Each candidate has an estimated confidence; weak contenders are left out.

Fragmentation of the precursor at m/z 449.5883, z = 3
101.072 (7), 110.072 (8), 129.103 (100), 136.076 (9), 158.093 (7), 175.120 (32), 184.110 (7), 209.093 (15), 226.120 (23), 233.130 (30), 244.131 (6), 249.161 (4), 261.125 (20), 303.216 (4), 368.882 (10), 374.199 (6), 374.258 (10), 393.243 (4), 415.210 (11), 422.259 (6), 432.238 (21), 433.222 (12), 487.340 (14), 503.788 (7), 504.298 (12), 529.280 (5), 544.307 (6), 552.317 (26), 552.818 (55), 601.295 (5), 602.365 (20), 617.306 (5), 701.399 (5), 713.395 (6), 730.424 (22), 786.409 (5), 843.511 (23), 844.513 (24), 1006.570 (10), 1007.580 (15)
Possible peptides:
1. DKPYLQDLAKR (confidence 0.98)
Mods: none; Molecular formula: C60H99N17O18; Calculated mass: 1345.7354 Da; Error: +5.7 ppm; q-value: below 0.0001; Organism: Acididesulfobacillus acetoxydans; Residues whose order the peaks leave open: D1-K2
Ions assigned: 175.120 [y1]; 303.216 [y2]; 374.258 [y3]; 487.340 [y4]; 602.365 [y5]; 730.424 [y6]; 843.511 [y7]; 422.259 [y7 2+]; 1006.570 [y8]; 503.788 [y8 2+]; 552.317 [y9 2+]; 244.131 [b2]; 158.093 [y1-NH3]; 713.395 [y6-NH3]; 226.120 [b2-H2O]; 101.072 [Imm-Q]; 136.076 [Imm-Y]; 844.513 [y7 isotope]

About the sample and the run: The sample was obtained from Acididesulfobacillus acetoxydans. The digesting enzyme was trypsin. Instrument used: Orbitrap Exploris 480. Fragmentation used: HCD.